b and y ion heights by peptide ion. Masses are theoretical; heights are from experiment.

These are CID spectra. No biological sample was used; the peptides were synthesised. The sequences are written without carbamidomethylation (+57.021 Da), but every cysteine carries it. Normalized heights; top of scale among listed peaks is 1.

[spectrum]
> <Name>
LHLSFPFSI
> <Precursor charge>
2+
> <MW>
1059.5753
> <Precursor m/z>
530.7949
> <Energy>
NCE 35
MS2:
mz: 465.248, i: 1.000, annotation: b8²⁺
mz: 463.255, i: 0.800, annotation: y4
mz: 842.456, i: 0.740, annotation: b7
mz: 598.335, i: 0.690, annotation: b5
mz: 929.488, i: 0.360, annotation: b8
mz: 219.134, i: 0.350, annotation: y2
mz: 451.266, i: 0.140, annotation: b4
mz: 610.324, i: 0.080, annotation: y5
mz: 421.732, i: 0.060, annotation: b7²⁺
mz: 364.234, i: 0.050, annotation: b3
mz: 695.388, i: 0.050, annotation: b6
mz: 251.150, i: 0.030, annotation: b2
mz: 366.202, i: 0.030, annotation: y3
mz: 697.356, i: 0.030, annotation: y6
mz: 348.197, i: 0.020, annotation: b6²⁺
mz: 810.440, i: 0.020, annotation: y7

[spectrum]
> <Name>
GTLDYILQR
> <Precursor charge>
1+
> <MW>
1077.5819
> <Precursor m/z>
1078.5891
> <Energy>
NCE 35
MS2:
mz: 692.409, i: 1.000, annotation: y5
mz: 663.335, i: 0.030, annotation: b6
mz: 807.436, i: 0.030, annotation: y6
mz: 529.346, i: 0.020, annotation: y4
mz: 550.251, i: 0.020, annotation: b5
mz: 416.262, i: 0.010, annotation: y3
mz: 776.419, i: 0.010, annotation: b7
mz: 920.520, i: 0.010, annotation: y7

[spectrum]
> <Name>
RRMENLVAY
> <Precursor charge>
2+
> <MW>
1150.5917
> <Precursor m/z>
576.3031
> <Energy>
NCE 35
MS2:
mz: 485.766, i: 1.000, annotation: b8²⁺
mz: 450.248, i: 0.785, annotation: b7²⁺
mz: 400.713, i: 0.462, annotation: b6²⁺
mz: 344.171, i: 0.215, annotation: b5²⁺
mz: 253.118, i: 0.118, annotation: y2
mz: 182.081, i: 0.108, annotation: y1
mz: 444.250, i: 0.086, annotation: b3
mz: 287.150, i: 0.075, annotation: b4²⁺
mz: 313.210, i: 0.043, annotation: b2
mz: 899.488, i: 0.043, annotation: b7
mz: 800.420, i: 0.032, annotation: b6
mz: 687.336, i: 0.021, annotation: b5
mz: 970.525, i: 0.021, annotation: b8
mz: 352.187, i: 0.011, annotation: y3
mz: 839.397, i: 0.011, annotation: y7

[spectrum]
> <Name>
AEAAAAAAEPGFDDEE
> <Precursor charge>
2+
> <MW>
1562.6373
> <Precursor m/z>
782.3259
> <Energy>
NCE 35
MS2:
mz: 808.300, i: 1.000, annotation: y7
mz: 756.352, i: 0.910, annotation: b9
mz: 937.342, i: 0.380, annotation: y8
mz: 627.310, i: 0.280, annotation: b8
mz: 1079.416, i: 0.200, annotation: y10
mz: 485.235, i: 0.120, annotation: b6
mz: 1008.379, i: 0.110, annotation: y9
mz: 556.273, i: 0.100, annotation: b7
mz: 1150.453, i: 0.060, annotation: y11
mz: 1057.495, i: 0.050, annotation: b12
mz: 1221.491, i: 0.050, annotation: y12
mz: 414.198, i: 0.040, annotation: b5
mz: 711.247, i: 0.040, annotation: y6
mz: 507.157, i: 0.030, annotation: y4
mz: 1287.549, i: 0.030, annotation: b14
mz: 272.124, i: 0.020, annotation: b3
mz: 343.161, i: 0.020, annotation: b4
mz: 853.405, i: 0.020, annotation: b10
mz: 1416.591, i: 0.020, annotation: b15
mz: 654.225, i: 0.010, annotation: y5
mz: 910.427, i: 0.010, annotation: b11
mz: 1172.522, i: 0.010, annotation: b13

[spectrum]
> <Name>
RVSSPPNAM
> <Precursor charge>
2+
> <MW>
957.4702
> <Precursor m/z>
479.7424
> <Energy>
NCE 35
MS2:
mz: 405.217, i: 1.000, annotation: b8²⁺
mz: 809.426, i: 0.270, annotation: b8
mz: 430.241, i: 0.250, annotation: b4
mz: 529.244, i: 0.200, annotation: y5
mz: 738.389, i: 0.130, annotation: b7
mz: 150.058, i: 0.060, annotation: y1
mz: 221.095, i: 0.060, annotation: y2
mz: 343.209, i: 0.060, annotation: b3
mz: 369.698, i: 0.060, annotation: b7²⁺
mz: 432.191, i: 0.030, annotation: y4
mz: 616.276, i: 0.030, annotation: y6
mz: 527.294, i: 0.020, annotation: b5
mz: 256.177, i: 0.010, annotation: b2
mz: 312.677, i: 0.010, annotation: b6²⁺